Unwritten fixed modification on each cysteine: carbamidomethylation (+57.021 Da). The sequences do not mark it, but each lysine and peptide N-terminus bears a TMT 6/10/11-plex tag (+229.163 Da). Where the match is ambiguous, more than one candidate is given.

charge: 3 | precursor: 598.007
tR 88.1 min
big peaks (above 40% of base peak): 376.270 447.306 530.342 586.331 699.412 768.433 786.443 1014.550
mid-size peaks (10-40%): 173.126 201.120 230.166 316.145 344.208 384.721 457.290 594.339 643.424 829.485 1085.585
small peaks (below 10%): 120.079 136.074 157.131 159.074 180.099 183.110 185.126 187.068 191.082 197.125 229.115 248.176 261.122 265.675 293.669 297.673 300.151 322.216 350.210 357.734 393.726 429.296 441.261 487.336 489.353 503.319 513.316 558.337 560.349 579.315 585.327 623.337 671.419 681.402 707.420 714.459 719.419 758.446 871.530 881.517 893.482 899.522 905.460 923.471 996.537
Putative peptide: NLEISIDALM[+15.9949]AK [almost certain]
Theoretical neutral mass: 1791.0218 Da
Intensity explained: 89%
Bonds covered: 11 of 11
Neutral mass: 1790.999 Da
Residues whose order the peaks leave open: none
Assigned peaks:
y1: 376.270
y2: 447.306
y3: 594.339
y3++: 297.673
y4: 707.420
y6: 893.482
b1: 344.208
b2: 457.290
b3: 586.331
b4: 699.412
b5: 786.443
b6: 899.522
b7: 1014.550
b8: 1085.585
y3-CH4SO: 530.342
y3-CH4SO++: 265.675
y4-CH4SO: 643.424
y5-CH4SO: 714.459
y6-CH4SO: 829.485
b4-H2O: 681.402
b5-H2O: 768.433
b6-H2O: 881.517
b7-H2O: 996.537
a2: 429.296
a3: 558.337
a4: 671.419
a5: 758.446
a6: 871.530
int AL-CO: 157.131
int DA-CO: 159.074
int IS-CO: 173.126
int IS-H2O: 183.110
int AL: 185.126
int DA: 187.068
int IS: 201.120
int ID: 229.115
int LM[+15.9949]: 261.122
int IDA: 300.151
int SID: 316.145
intact tag: 230.166

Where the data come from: Sampled organism(s): Mus musculus. Digested with trypsin. MS2 spectra: HCD, acquired on Orbitrap Exploris 240.